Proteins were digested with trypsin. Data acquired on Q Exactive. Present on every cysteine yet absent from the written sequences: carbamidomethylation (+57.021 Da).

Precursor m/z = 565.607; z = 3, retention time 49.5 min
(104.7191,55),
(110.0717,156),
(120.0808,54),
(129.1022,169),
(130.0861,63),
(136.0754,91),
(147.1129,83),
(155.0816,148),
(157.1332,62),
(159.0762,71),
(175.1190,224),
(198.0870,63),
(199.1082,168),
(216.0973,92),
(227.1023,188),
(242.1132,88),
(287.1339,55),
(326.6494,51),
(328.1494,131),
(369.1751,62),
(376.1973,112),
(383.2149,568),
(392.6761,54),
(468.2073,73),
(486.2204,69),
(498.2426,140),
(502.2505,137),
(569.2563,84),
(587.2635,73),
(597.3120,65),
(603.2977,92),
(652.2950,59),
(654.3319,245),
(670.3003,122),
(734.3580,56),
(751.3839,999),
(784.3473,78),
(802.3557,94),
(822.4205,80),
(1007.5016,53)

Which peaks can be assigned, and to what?
751.3839 [y7] | 383.2149 [y3] | 654.3319 [y6] | 175.1190 [y1] | 227.1023 [b2] | 199.1082 [a2] | 110.0717 [imm(H)] | 155.0816 [int(PG)] | 498.2426 [y4] | 328.1494 [b3] | 670.3003 [b7-H2O] | 376.1973 [y7²⁺] | 802.3557 [b8] | 216.0973 [int(TN)] | 569.2563 [b6-H2O] | 822.4205 [y8] | 784.3473 [b8-H2O] | 468.2073 [b5-H2O] | 587.2635 [b6] | 159.0762 [int(SA)] | 486.2204 [b5] | 597.3120 [y5] | 198.0870 [int(TN-H2O)] | 369.1751 [int(PGVD)] | 734.3580 [y7-NH3] | 287.1339 [int(TNA)] | 1007.5016 [y10]

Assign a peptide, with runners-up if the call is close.
PETSATTNAAPGVDHAR (prob. 0.99)

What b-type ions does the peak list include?
b2, b3, b5, b6 and b8.

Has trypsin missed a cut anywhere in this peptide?
No site was missed.

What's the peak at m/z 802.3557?
Ion: b8. m/z: 802.3557. Corresponds to the first 8 residues (PETSATTN), charge 1+.

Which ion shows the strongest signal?
The peak at m/z 751.3839 is the ion y7, which here means the last 7 residues (PGVDHAR), charge 1+.